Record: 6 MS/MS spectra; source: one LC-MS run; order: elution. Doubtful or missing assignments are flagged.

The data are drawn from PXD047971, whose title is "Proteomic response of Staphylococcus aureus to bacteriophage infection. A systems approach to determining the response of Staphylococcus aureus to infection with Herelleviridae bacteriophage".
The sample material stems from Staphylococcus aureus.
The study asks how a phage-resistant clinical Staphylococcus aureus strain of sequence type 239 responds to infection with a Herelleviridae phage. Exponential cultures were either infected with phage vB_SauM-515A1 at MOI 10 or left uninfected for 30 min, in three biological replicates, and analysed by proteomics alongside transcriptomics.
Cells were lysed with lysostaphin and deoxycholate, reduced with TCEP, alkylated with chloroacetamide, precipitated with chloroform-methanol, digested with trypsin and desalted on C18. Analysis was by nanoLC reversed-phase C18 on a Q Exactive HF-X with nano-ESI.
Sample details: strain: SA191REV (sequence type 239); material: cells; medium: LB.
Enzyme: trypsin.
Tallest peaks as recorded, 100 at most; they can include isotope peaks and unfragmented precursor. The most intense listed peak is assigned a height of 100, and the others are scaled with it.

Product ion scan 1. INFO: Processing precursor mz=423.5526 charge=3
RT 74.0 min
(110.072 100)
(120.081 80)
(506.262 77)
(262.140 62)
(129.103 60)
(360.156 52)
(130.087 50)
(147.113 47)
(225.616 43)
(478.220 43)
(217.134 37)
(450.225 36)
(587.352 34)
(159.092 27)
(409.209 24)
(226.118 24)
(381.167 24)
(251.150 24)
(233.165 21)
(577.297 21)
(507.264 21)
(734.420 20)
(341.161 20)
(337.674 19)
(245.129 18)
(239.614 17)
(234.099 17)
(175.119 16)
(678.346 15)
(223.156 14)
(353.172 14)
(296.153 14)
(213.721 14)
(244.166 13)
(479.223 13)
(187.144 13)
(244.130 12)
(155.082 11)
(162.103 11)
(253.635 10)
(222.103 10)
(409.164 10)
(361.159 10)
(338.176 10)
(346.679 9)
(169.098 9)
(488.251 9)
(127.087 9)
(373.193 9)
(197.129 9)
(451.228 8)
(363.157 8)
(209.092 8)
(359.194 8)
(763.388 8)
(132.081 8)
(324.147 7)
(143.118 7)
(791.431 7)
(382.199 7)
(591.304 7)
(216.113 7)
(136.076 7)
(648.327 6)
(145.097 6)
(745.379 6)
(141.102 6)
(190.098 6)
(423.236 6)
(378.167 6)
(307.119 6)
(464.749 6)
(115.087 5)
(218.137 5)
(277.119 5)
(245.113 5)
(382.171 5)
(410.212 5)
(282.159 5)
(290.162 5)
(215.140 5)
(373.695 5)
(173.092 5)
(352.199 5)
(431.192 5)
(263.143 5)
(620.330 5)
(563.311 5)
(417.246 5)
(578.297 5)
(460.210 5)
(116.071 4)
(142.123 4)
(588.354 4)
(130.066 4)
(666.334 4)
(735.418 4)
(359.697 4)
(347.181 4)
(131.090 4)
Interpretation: unassigned

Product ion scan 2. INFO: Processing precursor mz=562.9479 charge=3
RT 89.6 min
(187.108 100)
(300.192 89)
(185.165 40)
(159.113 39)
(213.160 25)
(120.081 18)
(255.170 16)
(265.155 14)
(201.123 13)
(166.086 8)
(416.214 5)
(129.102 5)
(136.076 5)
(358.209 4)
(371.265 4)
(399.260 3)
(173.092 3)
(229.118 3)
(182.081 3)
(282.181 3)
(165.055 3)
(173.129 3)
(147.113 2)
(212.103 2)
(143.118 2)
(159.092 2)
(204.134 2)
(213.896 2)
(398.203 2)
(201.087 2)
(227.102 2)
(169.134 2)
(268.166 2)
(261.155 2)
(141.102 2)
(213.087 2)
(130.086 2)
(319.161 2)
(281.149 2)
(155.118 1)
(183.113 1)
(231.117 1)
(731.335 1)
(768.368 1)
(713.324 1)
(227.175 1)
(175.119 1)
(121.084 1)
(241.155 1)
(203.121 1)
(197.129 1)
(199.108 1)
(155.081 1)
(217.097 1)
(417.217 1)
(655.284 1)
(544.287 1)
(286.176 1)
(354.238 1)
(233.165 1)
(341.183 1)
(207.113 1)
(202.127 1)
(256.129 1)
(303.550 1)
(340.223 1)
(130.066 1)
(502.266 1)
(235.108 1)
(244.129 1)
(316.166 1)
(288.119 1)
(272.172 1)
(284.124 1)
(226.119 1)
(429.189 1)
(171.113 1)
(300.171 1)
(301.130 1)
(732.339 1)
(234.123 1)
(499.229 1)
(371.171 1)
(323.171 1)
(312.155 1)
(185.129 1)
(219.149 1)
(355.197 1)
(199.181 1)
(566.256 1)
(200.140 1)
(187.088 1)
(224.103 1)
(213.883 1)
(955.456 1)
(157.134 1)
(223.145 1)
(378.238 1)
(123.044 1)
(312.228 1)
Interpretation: none found

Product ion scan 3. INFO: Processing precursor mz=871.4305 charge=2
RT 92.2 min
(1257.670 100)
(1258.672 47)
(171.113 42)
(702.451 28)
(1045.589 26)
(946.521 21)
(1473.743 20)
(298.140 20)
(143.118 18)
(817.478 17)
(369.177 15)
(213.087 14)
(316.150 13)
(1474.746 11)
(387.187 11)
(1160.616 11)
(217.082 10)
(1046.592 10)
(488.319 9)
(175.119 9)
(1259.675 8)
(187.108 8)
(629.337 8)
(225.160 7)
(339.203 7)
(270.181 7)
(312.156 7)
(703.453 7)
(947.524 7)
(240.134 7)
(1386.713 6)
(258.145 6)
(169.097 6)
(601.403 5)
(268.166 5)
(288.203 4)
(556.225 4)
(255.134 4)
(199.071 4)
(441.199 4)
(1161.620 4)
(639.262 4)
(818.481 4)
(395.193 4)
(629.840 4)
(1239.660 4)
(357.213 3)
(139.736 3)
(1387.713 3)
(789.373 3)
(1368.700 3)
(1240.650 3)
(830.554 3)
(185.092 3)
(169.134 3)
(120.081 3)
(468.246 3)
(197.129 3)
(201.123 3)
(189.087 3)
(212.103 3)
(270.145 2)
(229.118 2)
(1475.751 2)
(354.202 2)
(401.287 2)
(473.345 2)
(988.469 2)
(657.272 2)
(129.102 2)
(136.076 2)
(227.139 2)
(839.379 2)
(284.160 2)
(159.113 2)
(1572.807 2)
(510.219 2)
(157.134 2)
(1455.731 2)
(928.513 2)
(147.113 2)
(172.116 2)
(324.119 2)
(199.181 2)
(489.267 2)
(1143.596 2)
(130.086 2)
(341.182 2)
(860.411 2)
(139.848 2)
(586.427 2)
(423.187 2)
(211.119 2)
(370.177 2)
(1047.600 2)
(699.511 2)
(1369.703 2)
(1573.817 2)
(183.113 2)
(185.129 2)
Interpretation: none found
Several fragments fit a peptide of similar m/z: VAVSEPDVEDTISILR, charge 2, m/z 871.96; its peaks: 171.113 b2, 175.119 y1, 270.181 b3, 288.203 y2, 357.213 b4, 401.287 y3, 488.319 y4, 601.403 y5, 702.451 y6, 817.478 y7, 946.521 y8, 1045.589 y9, 1160.616 y10, 1257.670 y11, 1386.713 y12, 1473.743 y13, 1572.807 y14

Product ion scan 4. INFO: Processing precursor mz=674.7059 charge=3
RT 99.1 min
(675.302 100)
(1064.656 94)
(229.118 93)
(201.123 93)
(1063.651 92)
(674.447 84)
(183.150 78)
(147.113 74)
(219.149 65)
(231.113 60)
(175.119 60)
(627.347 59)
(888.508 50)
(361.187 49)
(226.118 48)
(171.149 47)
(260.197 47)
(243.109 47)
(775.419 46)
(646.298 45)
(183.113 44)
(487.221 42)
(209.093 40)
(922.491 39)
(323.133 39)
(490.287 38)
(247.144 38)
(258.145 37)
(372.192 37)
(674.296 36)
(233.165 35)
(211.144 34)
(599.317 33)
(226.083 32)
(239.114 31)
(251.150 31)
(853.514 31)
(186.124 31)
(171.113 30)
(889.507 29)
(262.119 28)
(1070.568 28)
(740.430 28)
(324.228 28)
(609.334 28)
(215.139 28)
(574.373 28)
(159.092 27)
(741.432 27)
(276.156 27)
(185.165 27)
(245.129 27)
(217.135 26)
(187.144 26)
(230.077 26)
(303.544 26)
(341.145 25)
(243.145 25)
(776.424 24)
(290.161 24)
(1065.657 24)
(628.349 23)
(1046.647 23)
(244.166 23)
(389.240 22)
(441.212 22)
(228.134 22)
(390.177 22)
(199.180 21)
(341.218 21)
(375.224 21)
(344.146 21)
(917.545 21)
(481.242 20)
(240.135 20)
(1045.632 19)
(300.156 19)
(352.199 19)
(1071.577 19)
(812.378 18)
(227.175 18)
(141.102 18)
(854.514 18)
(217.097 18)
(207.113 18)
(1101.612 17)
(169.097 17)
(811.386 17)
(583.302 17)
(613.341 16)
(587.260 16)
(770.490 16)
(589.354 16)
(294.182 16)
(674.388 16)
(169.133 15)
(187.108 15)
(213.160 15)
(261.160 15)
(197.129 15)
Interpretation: not identified
Several fragments fit a peptide of similar m/z: VFNVLGETIDLK, charge 2, m/z 674.38; its peaks: 147.113 y1, 247.144 b2, 260.197 y2, 361.187 b3, 375.224 y3, 589.354 y5, 775.419 y7, 888.508 y8, 1101.612 y10

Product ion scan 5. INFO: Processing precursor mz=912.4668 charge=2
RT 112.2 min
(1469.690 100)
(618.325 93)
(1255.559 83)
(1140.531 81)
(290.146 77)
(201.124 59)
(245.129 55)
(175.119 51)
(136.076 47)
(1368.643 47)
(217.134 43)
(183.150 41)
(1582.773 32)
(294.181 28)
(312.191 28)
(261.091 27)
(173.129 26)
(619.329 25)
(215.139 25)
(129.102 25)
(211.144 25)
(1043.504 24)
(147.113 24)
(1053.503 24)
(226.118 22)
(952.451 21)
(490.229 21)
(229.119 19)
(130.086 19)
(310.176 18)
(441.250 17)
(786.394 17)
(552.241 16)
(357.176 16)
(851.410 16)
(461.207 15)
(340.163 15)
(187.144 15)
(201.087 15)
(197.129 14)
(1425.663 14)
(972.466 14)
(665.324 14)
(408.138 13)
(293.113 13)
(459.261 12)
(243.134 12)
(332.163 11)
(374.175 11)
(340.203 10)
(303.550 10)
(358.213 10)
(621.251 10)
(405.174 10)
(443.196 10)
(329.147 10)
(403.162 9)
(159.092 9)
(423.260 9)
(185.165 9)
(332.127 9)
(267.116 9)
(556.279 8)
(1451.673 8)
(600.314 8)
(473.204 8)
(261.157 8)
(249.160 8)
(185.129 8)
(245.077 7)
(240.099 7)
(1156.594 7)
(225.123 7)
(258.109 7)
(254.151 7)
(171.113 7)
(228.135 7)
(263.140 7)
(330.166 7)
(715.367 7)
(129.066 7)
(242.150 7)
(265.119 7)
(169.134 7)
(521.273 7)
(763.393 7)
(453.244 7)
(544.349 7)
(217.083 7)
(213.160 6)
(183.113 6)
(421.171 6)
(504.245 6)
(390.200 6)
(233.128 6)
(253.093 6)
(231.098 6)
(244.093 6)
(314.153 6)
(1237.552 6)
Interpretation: DIQFDVIFLDPPYNK 0.70
Annotated peaks: 129.102 y1-18, 130.086 y1-17, 136.076 immonium Y, 147.113 y1, 201.124 a2, 229.119 b2, 261.157 y2, 357.176 b3, 504.245 b4, 521.273 y4, 618.325 y5, 619.329 y5 iso1

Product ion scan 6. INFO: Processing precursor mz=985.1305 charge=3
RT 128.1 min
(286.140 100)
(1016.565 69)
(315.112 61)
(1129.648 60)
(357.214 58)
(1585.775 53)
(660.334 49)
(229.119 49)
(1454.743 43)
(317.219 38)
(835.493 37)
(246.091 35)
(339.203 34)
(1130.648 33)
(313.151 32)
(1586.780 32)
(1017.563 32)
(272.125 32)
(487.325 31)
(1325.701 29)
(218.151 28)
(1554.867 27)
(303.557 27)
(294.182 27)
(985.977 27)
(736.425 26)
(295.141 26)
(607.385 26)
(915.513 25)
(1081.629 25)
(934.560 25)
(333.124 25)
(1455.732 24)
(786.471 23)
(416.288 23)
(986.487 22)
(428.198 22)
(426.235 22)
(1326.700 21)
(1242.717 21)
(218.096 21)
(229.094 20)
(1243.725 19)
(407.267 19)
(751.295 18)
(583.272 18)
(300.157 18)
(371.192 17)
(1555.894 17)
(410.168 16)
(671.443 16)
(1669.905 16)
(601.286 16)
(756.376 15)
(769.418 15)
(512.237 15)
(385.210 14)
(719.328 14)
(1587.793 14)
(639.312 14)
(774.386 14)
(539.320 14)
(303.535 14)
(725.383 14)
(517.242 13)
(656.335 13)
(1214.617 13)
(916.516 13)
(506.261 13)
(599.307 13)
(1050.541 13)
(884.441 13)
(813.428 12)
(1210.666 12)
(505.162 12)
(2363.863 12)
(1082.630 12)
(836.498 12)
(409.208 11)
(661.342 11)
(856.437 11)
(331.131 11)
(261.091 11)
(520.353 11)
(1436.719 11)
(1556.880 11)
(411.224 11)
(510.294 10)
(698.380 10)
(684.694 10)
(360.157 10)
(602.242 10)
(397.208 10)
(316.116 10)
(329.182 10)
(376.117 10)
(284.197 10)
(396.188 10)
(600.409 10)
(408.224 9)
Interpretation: no peptide assigned